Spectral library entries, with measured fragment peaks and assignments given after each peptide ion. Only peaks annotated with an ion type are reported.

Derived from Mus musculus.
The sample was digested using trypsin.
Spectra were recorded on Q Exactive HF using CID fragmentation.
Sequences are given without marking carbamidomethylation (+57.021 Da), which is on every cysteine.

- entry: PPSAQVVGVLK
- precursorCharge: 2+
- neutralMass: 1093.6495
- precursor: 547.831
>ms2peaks
pico 243.167 intens. 3 "y2-NH3+", pico 384.189 intens. 3 "int. PSAQ",
pico 386.202 intens. 8 "int. SAQV", pico 416.285 intens. 4 "y4+",
pico 481.237 intens. 8 "b5+", pico 515.352 intens. 12 "y5+",
pico 552.311 intens. 7 "a6+", pico 580.308 intens. 20 "b6+",
pico 614.424 intens. 12 "y6+", pico 708.403 intens. 4 "a8+",
pico 736.398 intens. 38 "b8+", pico 813.518 intens. 6 "y8+",
pico 835.471 intens. 29 "b9+", pico 900.558 intens. 16 "y9+",
pico 948.558 intens. 9 "b10+", pico 997.608 intens. 43 "y10+",
pico 1094.658 intens. 100 "prec+"
$$$$
Assignment confidence: confident